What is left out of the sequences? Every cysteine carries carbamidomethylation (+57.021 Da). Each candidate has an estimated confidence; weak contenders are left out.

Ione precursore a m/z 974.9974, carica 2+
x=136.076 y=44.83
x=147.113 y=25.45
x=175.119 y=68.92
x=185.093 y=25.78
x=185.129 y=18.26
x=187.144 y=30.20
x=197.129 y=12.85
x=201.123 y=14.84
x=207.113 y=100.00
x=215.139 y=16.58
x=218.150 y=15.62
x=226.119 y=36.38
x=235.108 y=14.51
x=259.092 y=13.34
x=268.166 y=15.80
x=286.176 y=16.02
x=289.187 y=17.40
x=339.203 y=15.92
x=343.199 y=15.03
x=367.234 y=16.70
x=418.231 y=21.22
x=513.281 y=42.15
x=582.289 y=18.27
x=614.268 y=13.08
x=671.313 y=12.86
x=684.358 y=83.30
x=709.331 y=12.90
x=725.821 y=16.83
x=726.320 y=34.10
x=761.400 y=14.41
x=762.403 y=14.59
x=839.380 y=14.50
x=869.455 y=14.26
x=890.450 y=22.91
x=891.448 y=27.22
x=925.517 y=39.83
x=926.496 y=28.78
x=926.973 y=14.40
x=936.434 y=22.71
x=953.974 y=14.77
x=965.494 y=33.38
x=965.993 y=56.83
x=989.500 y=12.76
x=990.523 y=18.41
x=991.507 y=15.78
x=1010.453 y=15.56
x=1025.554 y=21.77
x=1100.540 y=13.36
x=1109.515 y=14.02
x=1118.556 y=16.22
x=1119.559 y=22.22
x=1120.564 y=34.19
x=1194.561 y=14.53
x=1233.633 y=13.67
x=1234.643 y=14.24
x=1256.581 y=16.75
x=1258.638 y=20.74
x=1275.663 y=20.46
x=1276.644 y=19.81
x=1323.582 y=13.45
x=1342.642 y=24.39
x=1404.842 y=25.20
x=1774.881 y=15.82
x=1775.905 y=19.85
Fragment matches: y1 at 175.12, b2 at 226.12, b3 at 339.20, y8++ at 513.28, b5 at 582.29, y11++ at 684.36, y7 at 869.46, parent-H2O++ at 965.99, y8 at 1025.55, b15 at 1774.88
Best match: [Delta:H(2)C(2)]-AQLQDLNDRFASFIER - 35%

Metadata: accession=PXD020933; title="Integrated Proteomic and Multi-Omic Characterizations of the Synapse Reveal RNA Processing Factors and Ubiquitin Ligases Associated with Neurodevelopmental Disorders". Species listed for the study: Homo sapiens and Mus musculus. Conditions of this sample: strain: hiPSC-derived induced neurons; material: induced neurons; time: 3 weeks; extract: postsynaptic density fraction. The protease used was trypsin. Fragmentation was carried out by HCD, with Q Exactive as the instrument.